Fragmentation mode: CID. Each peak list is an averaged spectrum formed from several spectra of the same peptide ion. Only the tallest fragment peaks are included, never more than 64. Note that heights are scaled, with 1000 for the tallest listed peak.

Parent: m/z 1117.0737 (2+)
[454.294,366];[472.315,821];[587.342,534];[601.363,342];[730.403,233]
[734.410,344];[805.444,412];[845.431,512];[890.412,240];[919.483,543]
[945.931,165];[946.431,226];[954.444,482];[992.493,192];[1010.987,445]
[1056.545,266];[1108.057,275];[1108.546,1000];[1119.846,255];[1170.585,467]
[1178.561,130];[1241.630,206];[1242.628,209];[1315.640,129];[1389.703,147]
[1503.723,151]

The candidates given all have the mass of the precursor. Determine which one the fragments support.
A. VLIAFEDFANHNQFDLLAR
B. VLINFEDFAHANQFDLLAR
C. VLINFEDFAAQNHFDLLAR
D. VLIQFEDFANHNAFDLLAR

(D)
Matched b and y ion counts: 6 for A, 5 for B, 5 for C and 17 for D.

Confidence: high
Matched peaks:
* 454.294 = b4
* 472.315 = y4
* 587.342 = y5
* 601.363 = b5
* 730.403 = b6
* 734.410 = y6
* 805.444 = y7
* 845.431 = b7
* 890.412 = y15^2
* 919.483 = y8
* 945.931 = y16-17^2
* 946.431 = y16-17^2 M+1
* 954.444 = y16^2
* 992.493 = b8
* 1010.987 = y17^2
* 1056.545 = y9
* 1108.057 = prec-18^2
* 1108.546 = prec-17^2
* 1170.585 = y10
* 1241.630 = y11
* 1242.628 = y11 M+1
* 1503.723 = y13